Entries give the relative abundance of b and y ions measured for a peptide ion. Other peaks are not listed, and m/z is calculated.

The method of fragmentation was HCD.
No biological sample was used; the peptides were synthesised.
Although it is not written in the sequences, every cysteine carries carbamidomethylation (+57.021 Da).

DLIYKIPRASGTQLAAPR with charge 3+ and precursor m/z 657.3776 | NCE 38
175.119 17 y1
229.118 39 b2
272.172 7 y2
342.202 11 b3
343.209 6 y3
414.246 7 y4
527.330 5 y5
612.844 43 y12++
655.389 3 y6
669.386 35 y13++
722.401 1 b13++
733.434 54 y14++
746.445 1 b6
756.436 2 y7
813.458 2 y8
814.965 100 y15++
871.507 24 y16++
900.490 3 y9
971.527 7 y10

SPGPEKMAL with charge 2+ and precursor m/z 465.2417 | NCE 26
132.102 51 y1
185.092 29 b2
203.139 23 y2
242.114 14 b3
344.689 16 y6++
373.199 31 y7++
399.694 12 b8++
421.726 100 y8++
462.274 7 y4
591.317 7 y5
596.304 6 b6
688.370 22 y6
727.344 9 b7
745.391 62 y7
798.381 36 b8

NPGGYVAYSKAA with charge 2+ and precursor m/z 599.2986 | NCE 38
161.092 29 y2
212.103 100 b2
269.124 15 b3
289.187 63 y3
326.146 16 b4
376.219 60 y4
489.209 13 b5
539.282 35 y5
542.277 8 y11++
588.278 9 b6
610.320 55 y6
659.315 9 b7
709.388 30 y7
986.494 15 y10

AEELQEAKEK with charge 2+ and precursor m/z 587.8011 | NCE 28
147.113 29 y1
201.087 100 b2
276.155 12 y2
330.130 62 b3
423.240 11 y7++
443.214 24 b4
475.287 21 y4
487.761 72 y8++
552.283 18 y9++
571.272 10 b5
604.330 47 y5
732.389 69 y6
845.473 71 y7
974.515 77 y8
1028.490 16 b9

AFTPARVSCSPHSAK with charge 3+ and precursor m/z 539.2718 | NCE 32
147.113 7 y1
218.150 2 y2
219.113 23 b2
270.150 1 y5++
305.182 9 y3
320.160 8 b3
442.241 2 y4
539.294 42 y5
600.301 8 y11++
626.326 5 y6
648.828 100 y12++
699.351 66 y13++
772.886 6 y14++
873.388 1 y8
972.457 1 y9

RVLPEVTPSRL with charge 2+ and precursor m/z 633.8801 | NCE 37
132.102 6 y1
256.177 10 b2
288.203 3 y2
298.182 4 b5++
347.716 3 b6++
369.261 29 b3
375.235 2 y3
398.240 5 b7++
449.753 18 y8++
472.288 20 y4
555.830 11 y10++
568.333 55 b10++
573.336 13 y5
595.356 69 b5
672.404 40 y6
694.425 35 b6
795.472 68 b7
801.446 10 y7
898.499 100 y8
979.557 17 b9
1011.583 39 y9
1110.652 31 y10

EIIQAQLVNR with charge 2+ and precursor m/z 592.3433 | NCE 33
175.119 8 y1
243.134 38 b2
289.162 15 y2
315.190 1 y5++
356.218 4 b3
388.230 17 y3
414.738 2 y7++
471.280 3 y8++
484.277 4 b4
501.314 23 y4
555.314 3 b5
629.373 38 y5
683.372 6 b6
700.410 100 y6
828.469 86 y7
941.553 50 y8

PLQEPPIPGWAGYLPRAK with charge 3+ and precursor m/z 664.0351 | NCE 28
147.113 1 y1
211.144 11 b2
218.150 1 y2
236.156 1 y4++
292.698 1 y5++
339.203 19 b3
374.229 3 y6++
402.740 5 y7++
438.259 7 y8++
468.245 33 b4
471.304 20 y4
531.298 7 y9++
559.809 2 y10++
565.298 17 b5
584.388 11 y5
608.335 74 y11++
662.351 3 b6
664.877 8 y12++
713.404 5 y13++
747.451 17 y6
761.930 100 y14++
775.435 61 b7
804.473 48 y7
826.451 8 y15++
875.510 28 y8
890.481 9 y16++
929.509 13 b9
947.023 2 y17++
1061.589 3 y9
1115.588 3 b10
1118.611 8 y10
1186.625 1 b11
1215.663 23 y11
1243.647 3 b12
1328.747 1 y12
1425.800 1 y13
1522.853 1 y14

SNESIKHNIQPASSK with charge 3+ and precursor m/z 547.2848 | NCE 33
147.113 9 y1
202.082 45 b2
234.145 11 y2
245.137 6 y5++
321.177 18 y3
330.172 1 b6++
331.125 10 b3
392.214 8 y4
398.701 2 b7++
418.157 3 b4
422.730 1 y8++
455.723 20 b8++
489.267 100 y5
491.259 18 y9++
512.265 8 b9++
531.241 1 b5
555.307 16 y10++
576.294 6 b10++
611.849 10 y11++
617.325 12 y6
624.820 1 b11++
655.365 36 y12++
659.336 1 b6
660.339 2 b12++
703.855 2 b13++
719.886 32 y13++
730.409 8 y7
747.371 1 b14++
776.908 5 y14++
796.395 1 b7
844.452 13 y8
910.438 4 b8
981.511 14 y9
1023.522 2 b9
1109.606 2 y10
1151.580 2 b10

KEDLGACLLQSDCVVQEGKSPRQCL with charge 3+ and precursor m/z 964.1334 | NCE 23
258.145 16 b2
373.172 48 b3
444.740 9 y7++
473.250 35 y8++
486.256 35 b4
537.772 10 y9++
543.277 13 b5
601.801 33 y10++
614.314 35 b6
651.335 29 y11++
665.819 11 b12++
673.345 78 y5
745.834 16 b13++
760.377 100 y6
774.345 20 b7
780.885 45 y13++
795.369 10 b14++
838.398 9 y14++
844.903 12 b15++
881.914 38 y15++
887.429 26 b8
908.932 17 b16++
945.493 81 y8
945.943 49 y16++
973.453 30 b17++
1000.513 48 b9
1002.485 54 y17++
1059.028 29 y18++
1066.012 28 b19++
1074.536 32 y9
1109.528 37 b20++
1128.572 26 b10
1139.043 37 y19++
1174.561 11 y20++
1202.595 33 y10
1203.072 55 y21++
1259.614 30 y22++
1301.663 10 y11
1317.128 19 y23++
1330.631 14 b12
1381.649 7 y24++

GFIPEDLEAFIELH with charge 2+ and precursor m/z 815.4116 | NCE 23
156.077 2 y1
205.097 7 b2
269.161 1 y2
318.181 8 b3
398.203 2 y3
415.234 1 b4
511.287 2 y4
656.825 100 y11++
658.356 3 y5
713.367 10 y12++
729.393 3 y6
772.388 1 b7
786.901 1 y13++
858.436 3 y7
901.430 1 b8
971.520 2 y8
972.467 1 b9
1086.547 3 y9
1119.536 1 b10
1215.589 2 y10
1232.620 1 b11
1312.642 34 y11
1425.726 1 y12

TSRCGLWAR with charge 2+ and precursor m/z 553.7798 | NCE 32
175.119 100 y1
189.087 15 b2
246.156 15 y2
345.188 17 b3
381.689 4 y6++
431.205 9 b7++
432.235 21 y3
459.740 13 y7++
466.724 7 b8++
503.256 16 y8++
505.219 5 b4
602.341 34 y5
675.324 36 b6
762.372 56 y6
861.404 31 b7
932.441 30 b8

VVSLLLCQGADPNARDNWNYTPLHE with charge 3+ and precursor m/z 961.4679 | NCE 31
199.144 38 b2
285.119 100 y2
286.176 34 b3
398.203 9 y3
399.260 22 b4
495.256 87 y4
512.344 17 b5
596.304 20 y5
625.428 5 b6
758.352 5 y12++
759.367 8 y6
863.900 76 y14++
873.410 4 y7
921.414 9 y15++
956.932 6 y16++
985.443 27 y17++
1049.472 15 y18++
1059.489 5 y8
1129.488 34 y19++
1186.030 37 y20++
1242.572 16 y21++
1243.100 15 b22++
1253.656 4 b12
1342.630 14 y23++
1726.793 18 y14